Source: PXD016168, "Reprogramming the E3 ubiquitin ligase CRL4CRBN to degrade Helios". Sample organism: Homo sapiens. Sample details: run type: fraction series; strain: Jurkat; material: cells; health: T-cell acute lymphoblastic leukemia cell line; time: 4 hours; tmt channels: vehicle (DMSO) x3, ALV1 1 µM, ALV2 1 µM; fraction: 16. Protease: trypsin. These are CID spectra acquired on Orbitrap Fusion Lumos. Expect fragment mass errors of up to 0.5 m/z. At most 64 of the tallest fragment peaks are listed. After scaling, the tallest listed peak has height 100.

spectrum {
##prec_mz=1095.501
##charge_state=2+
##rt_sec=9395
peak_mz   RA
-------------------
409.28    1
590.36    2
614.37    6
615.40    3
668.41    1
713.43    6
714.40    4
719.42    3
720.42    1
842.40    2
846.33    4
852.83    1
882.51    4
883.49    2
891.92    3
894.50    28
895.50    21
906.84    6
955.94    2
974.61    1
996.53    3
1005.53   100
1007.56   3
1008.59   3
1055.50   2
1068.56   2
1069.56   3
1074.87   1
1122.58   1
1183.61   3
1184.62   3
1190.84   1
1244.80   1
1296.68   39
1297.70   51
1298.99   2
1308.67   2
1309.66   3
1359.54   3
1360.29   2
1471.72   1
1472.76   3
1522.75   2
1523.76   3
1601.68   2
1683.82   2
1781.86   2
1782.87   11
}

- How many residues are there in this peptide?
  It contains 16 residues.

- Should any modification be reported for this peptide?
  Yes. Modification entry: a TMT 6/10/11-plex tag on the N-terminus, carbamidomethylation on C1 and carbamidomethylation on C12.

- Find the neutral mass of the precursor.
  The calculation (m/z − 1.00728) × 2 returns 2188.987 Da.

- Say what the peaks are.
  409.28 [y3 +QVY] | 668.41 [y5 +C[Carbamidomethyl]V] | 894.50 [y7 +PE] | 1007.56 [y8 +L] | 590.36 [b3 +[TMT6plex]-C[Carbamidomethyl]TV] | 719.42 [b4 +E] | 882.51 [b5 +Y] | 1068.56 [b7 +GE] | 1183.61 [b8 +D] | 1296.68 [b9 +L] | 1522.75 [b11 +PE] | 1781.86 [b13 +C[Carbamidomethyl]V] | 1782.87 [y15-18] | 720.42 [b4 iso1] | 883.49 [b5 iso1] | 895.50 [y7 iso1] | 1184.62 [b8 iso1]

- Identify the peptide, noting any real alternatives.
  [TMT6plex]-C[Carbamidomethyl]TVEYGEDLPEC[Carbamidomethyl]VQVY
Match confidence: high, 99%
Also possible: -

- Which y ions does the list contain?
  y3, y5, y7 and y8.

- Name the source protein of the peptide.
  DNA (cytosine-5)-methyltransferase 1 (DNMT1, P26358), residues 1060 to 1075.

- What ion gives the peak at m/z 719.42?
  You are looking at b4 at m/z 719.42, which corresponds to the first 4 residues (CTVE), charge 1+.

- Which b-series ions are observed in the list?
  b3, b4, b5, b7, b8, b9, b11 and b13.